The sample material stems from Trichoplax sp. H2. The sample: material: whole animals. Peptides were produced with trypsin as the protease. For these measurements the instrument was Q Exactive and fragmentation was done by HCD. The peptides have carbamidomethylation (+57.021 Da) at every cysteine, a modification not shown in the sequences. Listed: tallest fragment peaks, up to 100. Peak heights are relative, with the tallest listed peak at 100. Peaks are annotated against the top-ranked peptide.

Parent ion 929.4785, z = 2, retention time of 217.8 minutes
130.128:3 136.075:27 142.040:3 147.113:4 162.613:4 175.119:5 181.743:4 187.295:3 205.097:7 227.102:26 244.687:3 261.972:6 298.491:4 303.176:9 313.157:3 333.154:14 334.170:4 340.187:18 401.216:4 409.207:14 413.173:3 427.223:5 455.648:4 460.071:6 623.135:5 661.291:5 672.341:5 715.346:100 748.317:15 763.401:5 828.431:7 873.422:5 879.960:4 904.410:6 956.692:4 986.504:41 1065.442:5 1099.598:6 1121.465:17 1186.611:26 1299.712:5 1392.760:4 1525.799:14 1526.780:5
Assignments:
  175.119 y1
  303.176 y2
  715.346 y8
  828.431 y9
  986.504 y11
  1099.598 y12
  1186.611 y13
  1299.712 y14
  1525.799 y16
  763.401 y16(2+)
  205.097 b2
  333.154 b3
  672.341 b6
  227.102 int PE
  340.187 int PEI
Assignment: FGQPEISIGTIPGGGGSQR [0.99]
Calculated mass: 1856.9381 Da; Mass error: +2.4 ppm; Bond coverage: 10 of 18; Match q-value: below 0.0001; Protein: Probable enoyl-CoA hydratase, mitochondrial (TRIADDRAFT_52223, B3RM37); Precursor neutral mass: 1856.942 Da; Residues the ladder does not order: F1-G2, P4-E5, G9-T10, P12-S17